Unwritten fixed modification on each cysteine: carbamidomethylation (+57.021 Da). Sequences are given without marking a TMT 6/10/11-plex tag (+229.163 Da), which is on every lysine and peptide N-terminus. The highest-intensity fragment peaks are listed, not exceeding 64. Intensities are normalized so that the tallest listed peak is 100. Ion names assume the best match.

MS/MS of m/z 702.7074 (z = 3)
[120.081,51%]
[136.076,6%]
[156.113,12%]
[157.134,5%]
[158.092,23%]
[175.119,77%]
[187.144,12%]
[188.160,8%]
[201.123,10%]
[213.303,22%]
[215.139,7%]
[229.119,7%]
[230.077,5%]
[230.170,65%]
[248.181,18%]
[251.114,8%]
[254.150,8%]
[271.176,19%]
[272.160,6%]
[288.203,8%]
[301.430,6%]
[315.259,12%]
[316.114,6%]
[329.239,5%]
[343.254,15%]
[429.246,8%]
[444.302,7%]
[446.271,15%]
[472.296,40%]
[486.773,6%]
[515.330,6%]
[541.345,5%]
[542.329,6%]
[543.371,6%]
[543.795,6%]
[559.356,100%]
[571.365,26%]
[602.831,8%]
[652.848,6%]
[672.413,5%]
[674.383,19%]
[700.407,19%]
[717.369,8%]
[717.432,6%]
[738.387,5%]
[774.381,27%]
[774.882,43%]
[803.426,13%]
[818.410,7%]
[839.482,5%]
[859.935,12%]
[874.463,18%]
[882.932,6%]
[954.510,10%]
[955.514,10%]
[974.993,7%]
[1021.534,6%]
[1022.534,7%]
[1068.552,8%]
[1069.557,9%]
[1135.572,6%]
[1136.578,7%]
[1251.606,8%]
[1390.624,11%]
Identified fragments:
| m/z | ion |
|---|---|
| 175.12 | y1 +R |
| 288.20 | y2 +L |
| 446.27 | y4 +GT |
| 559.36 | y5 +L |
| 674.38 | y6 +D |
| 803.43 | y7 +Q(deam) |
| 874.46 | y8 +A |
| 1021.53 | y9 +F |
| 1135.57 | y10 +N |
| 343.25 | b1 +L |
| 472.30 | b2 +E |
| 571.37 | b3 +V |
| 700.41 | b4 +E |
| 774.38 | b11 2+ |
| 158.09 | y1-NH3 |
| 271.18 | y2-NH3 |
| 429.25 | y4-NH3 |
| 541.35 | y5-H2O |
| 542.33 | y5-NH3 |
| 839.48 | b5-NH3 |
| 954.51 | b6-NH3 |
| 1068.55 | b7-NH3 |
| 315.26 | a1 |
| 444.30 | a2 |
| 543.37 | a3 |
| 672.41 | a4 |
| 187.14 | int. TL-CO |
| 201.12 | int. EV-CO |
| 215.14 | int. TL |
| 229.12 | int. EV |
| 230.08 | int. DN |
| 254.15 | int. LGT-H2O |
| 272.16 | int. LGT |
| 316.11 | int. AQ(deam)D |
| 120.08 | imm(F) |
| 230.17 | intact tag |
| 774.88 | b11 2+ isotope |
| 955.51 | b6-NH3 isotope |
| 1022.53 | y9 isotope |
| 1069.56 | b7-NH3 isotope |
| 1136.58 | y10 isotope |
First choice: LEVERDNFAQ(deam)DLGTLR [confident]
Elemental formula: C88[13C]4H149N24[15N]O31
Theoretical neutral mass: 2105.0956 Da
Bond coverage: 13 of 15
Source protein: Glial fibrillary acidic protein (Gfap, P03995)
Observed mass: 2105.100 Da
Residues whose order the peaks leave open: R5-D6, G13-T14

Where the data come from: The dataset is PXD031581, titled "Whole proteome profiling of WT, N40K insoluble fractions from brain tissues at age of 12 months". organism=Mus musculus. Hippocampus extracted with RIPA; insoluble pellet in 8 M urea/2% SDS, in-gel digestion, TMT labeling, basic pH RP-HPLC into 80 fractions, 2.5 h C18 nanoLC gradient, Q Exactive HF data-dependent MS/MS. Conditions of this sample: run type: fraction series; material: hippocampus; time: 12 months of age; extract: RIPA-insoluble fraction (8 M urea, 2% SDS); tmt mix: wild type and N40K transgenic; fraction: 30. Proteins were proteolysed with trypsin. Data were collected with HCD fragmentation on Q Exactive HF.